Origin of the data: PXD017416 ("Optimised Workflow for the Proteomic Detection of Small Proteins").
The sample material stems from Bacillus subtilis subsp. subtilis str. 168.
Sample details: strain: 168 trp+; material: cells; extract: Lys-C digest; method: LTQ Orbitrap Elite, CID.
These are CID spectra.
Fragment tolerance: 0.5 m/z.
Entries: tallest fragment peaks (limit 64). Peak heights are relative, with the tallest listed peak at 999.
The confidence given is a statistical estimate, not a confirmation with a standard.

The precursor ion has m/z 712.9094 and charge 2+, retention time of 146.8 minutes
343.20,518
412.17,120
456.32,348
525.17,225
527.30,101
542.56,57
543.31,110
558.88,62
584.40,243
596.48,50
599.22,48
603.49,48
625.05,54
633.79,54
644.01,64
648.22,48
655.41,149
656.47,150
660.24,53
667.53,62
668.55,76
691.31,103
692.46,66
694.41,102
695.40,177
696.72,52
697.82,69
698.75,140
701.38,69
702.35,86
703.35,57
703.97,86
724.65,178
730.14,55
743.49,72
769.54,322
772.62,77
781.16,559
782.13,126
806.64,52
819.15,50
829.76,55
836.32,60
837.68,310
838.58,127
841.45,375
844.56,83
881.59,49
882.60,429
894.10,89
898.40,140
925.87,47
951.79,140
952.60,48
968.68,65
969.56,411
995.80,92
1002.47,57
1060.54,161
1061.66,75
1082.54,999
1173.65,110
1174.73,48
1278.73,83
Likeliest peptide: [Carbamyl]-DLASILNAGALPVK (more likely than not, 80%)
Precursor neutral mass: 1423.804 Da
Peak assignments:
343.20,518 "b3 or y3"
412.17,120 "b4-H2O"
456.32,348 "y4"
525.17,225 "b5-H2O"
527.30,101 "y5"
542.56,57 "unknown"
543.31,110 "b5"
558.88,62 "unknown"
584.40,243 "y6"
596.48,50 "unknown"
599.22,48 "unknown"
603.49,48 "unknown"
625.05,54 "unknown"
633.79,54 "unknown"
644.01,64 "unknown"
648.22,48 "unknown"
655.41,149 "y7"
656.47,150 "b6"
660.24,53 "unknown"
667.53,62 "unknown"
668.55,76 "unknown"
691.31,103 "unknown"
692.46,66 "unknown"
694.41,102 "unknown"
695.40,177 "unknown"
696.72,52 "unknown"
697.82,69 "unknown"
698.75,140 "unknown"
701.38,69 "unknown"
702.35,86 "unknown"
703.35,57 "unknown"
703.97,86 "parent-H2O(2+)"
724.65,178 "unknown"
730.14,55 "unknown"
743.49,72 "unknown"
769.54,322 "y8"
772.62,77 "unknown"
781.16,559 "unknown"
782.13,126 "unknown"
806.64,52 "unknown"
819.15,50 "unknown"
829.76,55 "unknown"
836.32,60 "unknown"
837.68,310 "unknown"
838.58,127 "unknown"
841.45,375 "b8"
844.56,83 "unknown"
881.59,49 "b9-NH3"
882.60,429 "y9"
894.10,89 "unknown"
898.40,140 "b9"
925.87,47 "unknown"
951.79,140 "unknown"
952.60,48 "unknown"
968.68,65 "unknown"
969.56,411 "b10"
995.80,92 "y10"
1002.47,57 "unknown"
1060.54,161 "unknown"
1061.66,75 "unknown"
1082.54,999 "y11 or b11"
1173.65,110 "unknown"
1174.73,48 "unknown"
1278.73,83 "b13"